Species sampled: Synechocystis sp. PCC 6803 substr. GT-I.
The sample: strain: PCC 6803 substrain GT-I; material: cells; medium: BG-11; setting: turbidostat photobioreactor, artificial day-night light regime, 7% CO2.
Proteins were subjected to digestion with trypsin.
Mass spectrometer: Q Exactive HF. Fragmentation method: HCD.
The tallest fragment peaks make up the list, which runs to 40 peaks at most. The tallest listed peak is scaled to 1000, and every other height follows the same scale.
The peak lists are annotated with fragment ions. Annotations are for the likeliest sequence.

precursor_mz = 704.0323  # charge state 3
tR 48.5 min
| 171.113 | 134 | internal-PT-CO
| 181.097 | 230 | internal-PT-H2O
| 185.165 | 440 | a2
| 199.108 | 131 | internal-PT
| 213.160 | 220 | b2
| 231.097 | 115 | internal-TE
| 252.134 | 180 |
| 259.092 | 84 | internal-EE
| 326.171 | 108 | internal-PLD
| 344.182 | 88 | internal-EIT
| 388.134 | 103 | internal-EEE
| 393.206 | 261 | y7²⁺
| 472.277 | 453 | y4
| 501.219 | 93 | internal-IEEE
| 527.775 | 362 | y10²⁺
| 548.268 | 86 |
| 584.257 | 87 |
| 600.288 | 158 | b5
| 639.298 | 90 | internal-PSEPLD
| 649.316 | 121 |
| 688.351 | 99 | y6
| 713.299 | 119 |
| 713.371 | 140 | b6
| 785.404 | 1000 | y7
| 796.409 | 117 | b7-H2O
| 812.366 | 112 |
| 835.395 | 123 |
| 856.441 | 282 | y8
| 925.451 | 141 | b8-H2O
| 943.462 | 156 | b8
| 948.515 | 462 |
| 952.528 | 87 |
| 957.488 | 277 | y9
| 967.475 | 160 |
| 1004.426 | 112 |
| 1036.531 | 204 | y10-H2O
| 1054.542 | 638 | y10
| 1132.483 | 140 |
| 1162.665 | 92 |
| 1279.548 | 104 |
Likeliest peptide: VIEEEITELPTAPSEPLDK (0.99)
Molecular formula: C93H152N20O35
Calculated mass: 2109.0729 Da
Precursor mass error: +1.0 ppm
Bonds covered: 10 of 18
Protein match: Slr1624 protein (slr1624, P74339)
Location: 432-450
Species: Synechocystis sp.
Order not shown by the fragments: V1-I2, T7-E8, S14-E15, P16-K19